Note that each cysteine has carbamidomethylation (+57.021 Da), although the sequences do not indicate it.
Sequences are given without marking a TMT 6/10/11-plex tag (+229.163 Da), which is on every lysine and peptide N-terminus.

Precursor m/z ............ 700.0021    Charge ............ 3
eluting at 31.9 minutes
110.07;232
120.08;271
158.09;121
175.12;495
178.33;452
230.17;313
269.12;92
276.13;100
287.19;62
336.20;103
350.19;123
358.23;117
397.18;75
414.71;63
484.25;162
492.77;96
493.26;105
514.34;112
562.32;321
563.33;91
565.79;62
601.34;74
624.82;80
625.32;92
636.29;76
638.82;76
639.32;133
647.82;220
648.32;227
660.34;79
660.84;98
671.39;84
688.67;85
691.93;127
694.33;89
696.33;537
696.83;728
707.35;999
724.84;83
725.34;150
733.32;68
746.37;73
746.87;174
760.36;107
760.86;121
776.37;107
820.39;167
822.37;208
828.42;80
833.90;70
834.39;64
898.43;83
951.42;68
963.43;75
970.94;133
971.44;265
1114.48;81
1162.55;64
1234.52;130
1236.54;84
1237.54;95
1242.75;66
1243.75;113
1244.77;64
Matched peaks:
  175.12 y(1)
  707.35 y(6)
  822.37 y(7)
  951.42 y(8)
  1114.48 y(9)
  287.19 b(1)
  358.23 b(2)
  562.32 b(4)
  350.19 b(5)(2+)
  828.42 b(6)
  414.71 b(6)(2+)
  492.77 b(7)(2+)
  638.82 b(9)(2+)
  696.33 b(10)(2+)
  724.84 b(11)(2+)
  760.36 b(12)(2+)
  833.90 b(13)(2+)
  158.09 y(1)-NH3
  484.25 b(7)-NH3(2+)
  565.79 b(8)-NH3(2+)
  694.33 parent-NH3(3+)
  276.13 int(FQ)
  110.07 immonium H
  120.08 immonium F
  230.17 tag ion
  696.83 b(10)(2+)+i
  760.86 b(12)(2+)+i
Best candidate: GAFGHERYEN(deam)GAFQER
P(correct): 0.99
Modified residues: deamidation on N10
Molecular formula: C89[13C]4H133N26[15N]O29
Theoretical neutral mass: 2096.9867 Da
Cleavages seen: 13 of 15
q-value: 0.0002
Source protein: Thymidylate kinase (DTYMK, P23919)
Position in protein: 144-159
Measured neutral mass: 2096.984 Da
Order taken from the database: F3-G4, Q14-E15

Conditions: The sample under study is from Homo sapiens. Conditions of this sample: material: cultured cells. Digestion of the proteins employed trypsin. How were the spectra acquired? On Orbitrap Fusion Lumos, using HCD.